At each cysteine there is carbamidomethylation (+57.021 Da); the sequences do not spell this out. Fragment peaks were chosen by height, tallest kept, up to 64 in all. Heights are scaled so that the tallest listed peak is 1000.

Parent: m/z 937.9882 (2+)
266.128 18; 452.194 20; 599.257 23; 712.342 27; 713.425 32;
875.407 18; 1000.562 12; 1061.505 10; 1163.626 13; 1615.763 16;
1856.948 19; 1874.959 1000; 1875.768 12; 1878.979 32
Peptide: HQADFIYSVTPQVELK [very high, 99%]
Chemical formula: C86H131N21O26; Mass error: +2.4 ppm; Intensity explained: 95%; Bonds covered: 8 of 15; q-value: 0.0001; Order not shown by the fragments: H1-Q2, A3-D4, S8-V9, P11-E14, L15-K16
Peak labels: 266.13: b2, 452.19: b4, 599.26: b5, 712.34: b6, 713.43: y6, 875.41: b7, 1000.56: y9, 1061.51: b9, 1163.63: y10, 1615.76: b14, 1874.96: prec

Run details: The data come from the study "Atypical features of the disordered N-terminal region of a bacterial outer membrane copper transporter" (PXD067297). Source species: Caulobacter vibrioides NA1000. The sample: strain: NA1000; medium: PYE. Protein cleavage by trypsin. Instrument | timsTOF Pro.